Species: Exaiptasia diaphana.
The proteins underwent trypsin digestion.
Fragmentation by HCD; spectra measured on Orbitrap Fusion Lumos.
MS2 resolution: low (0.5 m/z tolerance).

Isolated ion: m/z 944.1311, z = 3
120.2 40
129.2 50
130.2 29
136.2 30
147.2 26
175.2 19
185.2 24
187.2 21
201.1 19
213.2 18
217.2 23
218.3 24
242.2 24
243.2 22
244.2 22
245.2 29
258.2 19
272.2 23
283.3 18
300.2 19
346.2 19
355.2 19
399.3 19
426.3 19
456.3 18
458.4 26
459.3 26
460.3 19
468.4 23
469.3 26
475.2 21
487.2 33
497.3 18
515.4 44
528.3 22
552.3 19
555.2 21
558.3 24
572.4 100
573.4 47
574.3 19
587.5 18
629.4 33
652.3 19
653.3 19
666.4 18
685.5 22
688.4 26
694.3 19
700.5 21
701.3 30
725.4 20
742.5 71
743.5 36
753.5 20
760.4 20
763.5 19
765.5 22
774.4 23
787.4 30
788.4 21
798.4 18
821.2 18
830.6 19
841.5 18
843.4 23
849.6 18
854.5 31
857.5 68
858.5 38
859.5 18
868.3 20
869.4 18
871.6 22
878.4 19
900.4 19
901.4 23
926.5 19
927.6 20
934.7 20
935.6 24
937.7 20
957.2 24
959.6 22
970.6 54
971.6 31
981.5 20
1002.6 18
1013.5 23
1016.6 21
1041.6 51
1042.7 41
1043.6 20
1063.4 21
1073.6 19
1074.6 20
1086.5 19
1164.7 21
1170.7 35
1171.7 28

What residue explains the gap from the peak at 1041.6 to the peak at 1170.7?
The distance between the peaks is 129.1, which fits the residue mass of glutamate (E), 129.0.

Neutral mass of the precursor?
2829.371 Da. Working: subtract the proton mass 1.00728 from the m/z, then multiply by 3.

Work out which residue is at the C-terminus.
K, lysine.

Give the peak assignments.
y1	147.2
y2	218.3
y5	515.4
y6	572.4
y7	685.5
y8	742.5
y9	857.5
y10	970.6
y11	1041.6
y12	1170.7
b6	688.4
b7	787.4
b8	901.4
b9	1002.6
b12^2	652.3
b14^2	774.4
y1-H2O	129.2
y2-NH3	201.1
y5-H2O	497.3
a2	175.2
b10 or b20^2	1073.6
y8 13C	743.5
y9 13C	858.5
y10 13C	971.6
y11 13C	1042.7
y12 13C	1171.7

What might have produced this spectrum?
1. DSEKLDVNTATEDELEALDGIGPSLAK (confident)

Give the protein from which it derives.
Endonuclease/exonuclease/phosphatase family domain-containing protein 1 (A0A913XVN5), residues 180 to 206.

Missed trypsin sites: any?
1 skipped, after K4.